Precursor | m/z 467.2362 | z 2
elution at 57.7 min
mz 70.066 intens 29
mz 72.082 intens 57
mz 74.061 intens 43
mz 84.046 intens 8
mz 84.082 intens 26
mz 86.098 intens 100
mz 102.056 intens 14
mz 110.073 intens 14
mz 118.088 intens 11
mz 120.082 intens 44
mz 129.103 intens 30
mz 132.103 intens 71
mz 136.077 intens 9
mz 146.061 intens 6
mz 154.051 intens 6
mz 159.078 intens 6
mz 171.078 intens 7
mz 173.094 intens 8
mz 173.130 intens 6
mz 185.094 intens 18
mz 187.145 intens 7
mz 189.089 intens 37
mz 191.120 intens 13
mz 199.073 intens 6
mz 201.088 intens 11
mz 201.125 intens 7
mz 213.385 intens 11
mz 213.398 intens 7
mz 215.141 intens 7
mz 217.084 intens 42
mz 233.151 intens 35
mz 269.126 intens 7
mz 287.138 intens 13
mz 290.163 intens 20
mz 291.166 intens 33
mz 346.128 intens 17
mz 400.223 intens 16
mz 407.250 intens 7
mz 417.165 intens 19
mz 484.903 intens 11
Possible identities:
1) SEEAVGGATL	secure
Modifications: none | Protein: Protein deacetylase HDAC6 (HDAC6, Q9UBN7) | Species: Homo sapiens | Order not fixed by the main ion series: S1-E2, V5-A8
Explained peaks: 132.103 = y1, 233.151 = y2, 217.084 = b2, 346.128 = b3, 417.165 = b4, 215.141 = y2-H2O, 400.223 = y5-H2O, 199.073 = b2-H2O, 189.089 = a2, 173.094 = internal AT, 201.088 = internal EA, 287.138 = internal GGAT, 72.082 = Imm-V, 74.061 = Imm-T, 84.046 = Imm-E-H2O, 86.098 = Imm-L/I, 102.056 = Imm-E

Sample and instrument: Species sampled: Homo sapiens. HLA-I complexes immunoprecipitated with cross-linked W6/32 antibody from 10^8 cells, C18 desalting, iRT spike-in; Easy-nLC 1200 with 450 mm C18 column, 120 min gradient, Q Exactive HF-X, DDA Top20 and DIA. The sample: strain: HAP1; material: cultured cells; extract: HLA class I immunopeptides (W6/32 immunoprecipitation). No enzymatic digestion preceded the measurement of these peptides. The method of fragmentation was HCD.